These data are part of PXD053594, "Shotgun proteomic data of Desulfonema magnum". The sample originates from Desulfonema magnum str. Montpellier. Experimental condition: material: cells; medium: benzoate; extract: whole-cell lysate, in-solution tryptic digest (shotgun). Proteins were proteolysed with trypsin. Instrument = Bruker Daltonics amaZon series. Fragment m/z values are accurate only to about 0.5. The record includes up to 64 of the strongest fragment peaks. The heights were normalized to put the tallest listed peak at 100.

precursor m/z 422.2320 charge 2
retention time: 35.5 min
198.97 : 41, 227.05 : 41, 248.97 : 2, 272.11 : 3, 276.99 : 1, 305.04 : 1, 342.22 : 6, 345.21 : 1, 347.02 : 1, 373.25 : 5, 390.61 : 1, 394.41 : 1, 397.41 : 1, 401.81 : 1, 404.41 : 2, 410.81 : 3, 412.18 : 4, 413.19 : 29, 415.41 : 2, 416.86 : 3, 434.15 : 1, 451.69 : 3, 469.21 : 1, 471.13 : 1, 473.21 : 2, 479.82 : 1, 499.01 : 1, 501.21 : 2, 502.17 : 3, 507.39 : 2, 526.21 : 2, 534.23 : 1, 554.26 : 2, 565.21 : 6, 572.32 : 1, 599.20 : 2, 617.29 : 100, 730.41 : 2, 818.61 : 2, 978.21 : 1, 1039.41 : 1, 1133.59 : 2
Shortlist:
#1 LIDETPR: 0.99
PTMs: none | Calculated mass: 842.4498 Da | Precursor mass error: -0.4 ppm | Backbone bonds with an ion: 4 of 6 | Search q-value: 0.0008 | Taxon: Desulfonema magnum | Neutral mass: 842.449 Da
Peaks accounted for: b2 = 227.05; y2 = 272.11; b3 = 342.22; y3 = 373.25; p-H2O^2 = 413.19; y4 = 502.17; b5 = 572.32; y5 = 617.29